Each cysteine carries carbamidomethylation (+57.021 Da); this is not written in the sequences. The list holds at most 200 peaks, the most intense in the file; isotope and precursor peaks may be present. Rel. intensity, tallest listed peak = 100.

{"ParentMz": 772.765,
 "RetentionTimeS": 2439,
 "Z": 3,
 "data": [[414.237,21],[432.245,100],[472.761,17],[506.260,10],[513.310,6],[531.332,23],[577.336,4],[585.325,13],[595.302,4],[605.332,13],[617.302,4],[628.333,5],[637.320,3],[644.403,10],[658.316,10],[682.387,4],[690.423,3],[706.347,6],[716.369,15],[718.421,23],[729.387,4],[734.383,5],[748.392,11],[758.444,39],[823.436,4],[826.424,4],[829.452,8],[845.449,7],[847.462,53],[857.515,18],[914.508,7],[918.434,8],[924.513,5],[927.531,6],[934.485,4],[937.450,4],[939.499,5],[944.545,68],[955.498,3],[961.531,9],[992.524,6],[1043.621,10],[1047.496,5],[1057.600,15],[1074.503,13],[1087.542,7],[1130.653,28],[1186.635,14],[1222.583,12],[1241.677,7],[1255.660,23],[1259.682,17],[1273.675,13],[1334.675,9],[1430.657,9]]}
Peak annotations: 432.245: y4, 644.403: y6 +LV, 758.444: y7 +N, 857.515: y8 +V, 944.545: y9 +S, 1043.621: y10 +V, 1130.653: y11 +S, 1259.682: y12 +E, 506.260: b4, 605.332: b5 +V, 718.421: b6 +I, 847.462: b7 +E, 472.761: b8^2 +P, 1057.600: b9 +L, 1186.635: b10 +E, 1273.675: b11 +S, 414.237: y4-H2O, 513.310: y5-H2O, 927.531: y9-NH3, 1241.677: y12-H2O, 829.452: b7-H2O, 1255.660: b11-H2O, 628.333: b11-H2O^2, 577.336: a5, 690.423: a6
Sequence: VYKDVIEPLESVSVNLVPTSK
Est. probability: 0.99
Mods: none
Chemical formula: C105H174N24O34
Calculated monoisotopic mass: 2315.2624 Da
Intensity explained: 71%
Cleavages seen: 13 of 20
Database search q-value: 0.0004
Order not fixed by the main ion series: V1-D4, L16-V17, P18-K21

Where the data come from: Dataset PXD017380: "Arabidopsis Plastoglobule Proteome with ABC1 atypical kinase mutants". Sample species: Arabidopsis thaliana. Recorded for this sample: strain: Col-0; time: 2.5 weeks growth; medium: soil, 16 hour photoperiod. The proteins had been digested by trypsin. For these measurements the instrument was Q Exactive.